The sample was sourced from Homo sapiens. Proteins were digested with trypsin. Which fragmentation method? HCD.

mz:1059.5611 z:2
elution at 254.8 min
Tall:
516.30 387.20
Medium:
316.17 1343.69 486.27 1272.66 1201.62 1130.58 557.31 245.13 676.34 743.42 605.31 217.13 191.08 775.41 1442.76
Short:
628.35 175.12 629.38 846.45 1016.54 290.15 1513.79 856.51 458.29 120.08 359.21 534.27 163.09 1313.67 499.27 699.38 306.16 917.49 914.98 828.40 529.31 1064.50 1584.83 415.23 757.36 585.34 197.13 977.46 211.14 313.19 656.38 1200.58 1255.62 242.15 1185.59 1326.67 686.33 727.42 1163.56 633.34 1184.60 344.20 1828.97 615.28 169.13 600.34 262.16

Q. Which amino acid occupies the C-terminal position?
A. Residue: arginine (R).

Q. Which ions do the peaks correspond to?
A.
175.12 → y1 +R
306.16 → y2 +M
516.30 → y4 +PL
629.38 → y5 +I
743.42 → y6 +N
856.51 → y7 +I
1016.54 → y8 +C(cam)
1130.58 → y9 +N
1201.62 → y10 +A
1272.66 → y11 +A
1343.69 → y12 +A
1442.76 → y13 +V
1513.79 → y14 +A
1584.83 → y15 +A
1828.97 → y17 +PF
914.98 → y17++
191.08 → b1 +(carb)-F
290.15 → b2 +V
387.20 → b3 +P
534.27 → b4 +F
605.31 → b5 +A
676.34 → b6 +A
775.41 → b7 +V
846.45 → b8 +A
917.49 → b9 +A
499.27 → y4-NH3
1184.60 → y10-NH3
1255.62 → y11-NH3
1326.67 → y12-NH3
163.09 → a1
262.16 → a2
359.21 → a3
169.13 → int VP-CO
197.13 → int VP
211.14 → int IP
217.13 → int PF-CO
242.15 → int AAV
245.13 → int PF
313.19 → int AAVA
316.17 → int PFA
344.20 → int VPF
415.23 → int VPFA
486.27 → int PFAAV
557.31 → int PFAAVA
120.08 → Imm-F

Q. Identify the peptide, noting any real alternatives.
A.
1. (carb)-FVPFAAVAAANC(cam)INIPLMR (99%)

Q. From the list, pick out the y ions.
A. y1, y2, y4, y5, y6, y7, y8, y9, y10, y11, y12, y13, y14, y15 and y17.

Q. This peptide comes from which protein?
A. Sideroflexin-1 (SFXN1, Q9H9B4), residues 179 to 197; number of other genes with the same peptide: 1.